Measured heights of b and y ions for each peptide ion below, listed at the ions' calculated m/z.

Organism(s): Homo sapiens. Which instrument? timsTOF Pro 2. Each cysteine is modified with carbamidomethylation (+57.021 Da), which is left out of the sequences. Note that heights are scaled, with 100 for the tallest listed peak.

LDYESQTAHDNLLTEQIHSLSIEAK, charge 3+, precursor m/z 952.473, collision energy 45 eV
    229.118|66 b(2)
    347.193|59 y(3)
    392.182|58 b(3)
    442.745|58 y(8)++
    521.224|64 b(4)
    547.309|22 y(5)
    563.317|14 y(10)++
    637.768|60 b(11)++
    660.393|44 y(6)
    678.362|65 y(12)++
    736.315|49 b(6)
    747.425|33 y(7)
    750.852|40 b(13)++
    791.446|72 y(14)++
    801.376|49 b(14)++
    837.362|17 b(7)
    848.467|53 y(15)++
    884.484|72 y(8)
    905.981|77 y(16)++
    908.400|52 b(8)
    929.926|100 b(16)++
    974.510|42 y(17)++
    997.568|51 y(9)
    1010.029|95 y(18)++
    1045.458|44 b(9)
    1054.998|36 b(18)++
    1060.553|46 y(19)++
    1124.582|12 y(20)++
    1125.626|23 y(10)
    1155.056|47 b(20)++
    1232.619|46 y(22)++
    1254.669|48 y(11)
    1274.528|35 b(11)
    1355.154|46 b(24)++
    1387.612|30 b(12)
    1468.801|10 y(13)
    1500.697|33 b(13)

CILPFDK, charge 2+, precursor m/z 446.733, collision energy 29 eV
    262.140|100 y(2)
    274.122|24 b(2)
    409.208|67 y(3)
    506.261|99 y(4)
    619.345|78 y(5)
    732.429|88 y(6)

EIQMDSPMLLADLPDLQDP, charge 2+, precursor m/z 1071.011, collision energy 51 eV
    359.156|94 y(3)
    371.193|76 b(3)
    472.240|100 y(4)
    617.260|68 b(5)
    684.320|69 y(6)
    704.292|67 b(6)
    912.431|41 y(8)
    932.385|77 b(8)
    983.468|37 y(9)
    1045.469|62 b(9)

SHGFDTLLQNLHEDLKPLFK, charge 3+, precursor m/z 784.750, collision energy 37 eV
    225.098|47 b(2)
    282.120|34 b(3)
    294.181|42 y(2)
    429.188|30 b(4)
    504.318|100 y(4)
    544.215|42 b(5)
    557.270|60 b(10)++
    563.816|53 y(9)++
    632.413|42 y(5)
    682.341|43 b(12)++
    741.409|37 y(12)++
    745.497|28 y(6)
    746.863|35 b(13)++
    758.347|80 b(7)
    797.951|45 y(13)++
    804.376|65 b(14)++
    860.524|36 y(7)
    860.918|32 b(15)++
    871.431|43 b(8)
    905.017|32 y(15)++
    962.531|30 y(16)++
    989.567|17 y(8)
    999.489|34 b(9)
    1030.034|36 b(18)++
    1036.065|30 y(17)++
    1064.575|55 y(18)++
    1113.532|20 b(10)
    1126.625|16 y(9)
    1226.616|38 b(11)

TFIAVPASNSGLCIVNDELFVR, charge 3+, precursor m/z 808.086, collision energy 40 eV
    249.123|24 b(2)
    274.187|47 y(2)
    332.195|44 y(5)++
    362.207|100 b(3)
    421.256|81 y(3)
    433.245|89 b(4)
    532.313|49 b(5)
    534.340|53 y(4)
    663.382|45 y(5)
    778.409|57 y(6)
    892.452|33 y(7)
    945.973|75 y(17)++
    991.521|63 y(8)
    995.507|40 y(18)++
    1045.531|13 b(11)
    1104.605|29 y(9)
    1264.635|48 y(10)

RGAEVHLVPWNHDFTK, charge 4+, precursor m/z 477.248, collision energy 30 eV
    382.214|52 b(7)++
    395.229|39 y(3)
    414.210|85 b(4)
    480.275|79 b(9)++
    510.256|32 y(4)
    513.278|50 b(5)
    522.749|100 y(8)++
    650.337|44 b(6)
    697.354|50 y(11)++
    761.358|25 y(6)
    862.489|38 b(8)
    1044.490|39 y(8)

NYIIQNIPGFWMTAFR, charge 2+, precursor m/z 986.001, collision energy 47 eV
    278.114|14 b(2)
    391.198|42 b(3)
    494.272|100 y(4)
    504.282|37 b(4)
    625.313|26 y(5)
    632.340|38 b(5)
    746.383|43 b(6)
    811.392|25 y(6)
    859.467|37 b(7)
    1015.482|52 y(8)
    1112.535|42 y(9)
    1225.619|27 y(10)
    1467.720|22 y(12)

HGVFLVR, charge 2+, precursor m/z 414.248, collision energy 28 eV
    294.156|51 b(3)
    387.271|12 y(3)
    441.224|24 b(4)
    534.340|77 y(4)
    554.309|27 b(5)
    633.408|52 y(5)
    690.430|100 y(6)

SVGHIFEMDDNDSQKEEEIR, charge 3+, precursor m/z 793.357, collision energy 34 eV
    381.188|76 b(4)
    417.246|24 y(3)
    494.272|51 b(5)
    546.288|55 y(4)
    624.297|63 y(10)++
    675.331|20 y(5)
    681.810|90 y(11)++
    770.383|38 b(7)
    803.426|38 y(6)
    901.424|37 b(8)
    942.899|46 y(15)++
    999.441|35 y(16)++
    1096.482|100 y(18)++
    1133.543|33 y(9)

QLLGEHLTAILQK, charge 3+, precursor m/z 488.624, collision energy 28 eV
    337.216|51 y(6)++
    339.682|5 b(6)++
    355.234|47 b(3)
    388.255|66 y(3)
    462.287|75 y(8)++
    501.340|26 y(4)
    538.809|43 b(10)++
    572.377|53 y(5)
    611.861|74 y(11)++
    673.424|61 y(6)
    678.357|57 b(6)
    963.526|42 b(9)
    1076.610|100 b(10)

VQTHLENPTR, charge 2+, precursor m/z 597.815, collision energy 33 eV
    373.219|51 y(3)
    466.241|72 b(4)
    487.262|33 y(4)
    579.325|28 b(5)
    616.305|100 y(5)
    708.367|37 b(6)
    729.389|41 y(6)
    822.410|38 b(7)
    866.448|59 y(7)
    967.496|28 y(8)

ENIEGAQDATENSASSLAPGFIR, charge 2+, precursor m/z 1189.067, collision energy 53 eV
    357.177|48 b(3)
    486.219|41 b(4)
    543.241|28 b(5)
    589.346|100 y(5)
    614.278|27 b(6)
    660.383|25 y(6)
    773.467|18 y(7)
    857.364|24 b(8)
    860.499|3 y(8)
    928.401|21 b(9)
    947.531|28 y(9)
    1105.600|42 y(11)
    1158.491|32 b(11)
    1219.643|25 y(12)
    1348.686|15 y(13)
    1430.603|13 b(14)
    1517.635|21 b(15)
    1520.770|11 y(15)
    1635.797|17 y(16)

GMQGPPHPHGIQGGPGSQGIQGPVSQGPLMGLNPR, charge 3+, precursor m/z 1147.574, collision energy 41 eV
    272.172|40 y(2)
    687.361|44 y(6)
    705.314|33 b(7)
    796.873|100 b(17)++
    945.955|5 b(20)++
    954.519|11 y(9)
    1009.984|35 b(21)++
    1082.578|21 y(10)
    1102.566|54 y(23)++
    1169.609|38 y(11)
    1180.072|35 b(25)++
    1268.678|51 y(12)

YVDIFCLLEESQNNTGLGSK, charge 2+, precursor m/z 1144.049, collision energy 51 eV
    638.318|91 b(5)
    676.362|52 y(7)
    790.405|44 y(8)
    798.349|39 b(6)
    911.433|69 b(7)
    1005.496|45 y(10)
    1134.539|100 y(11)
    1263.581|35 y(12)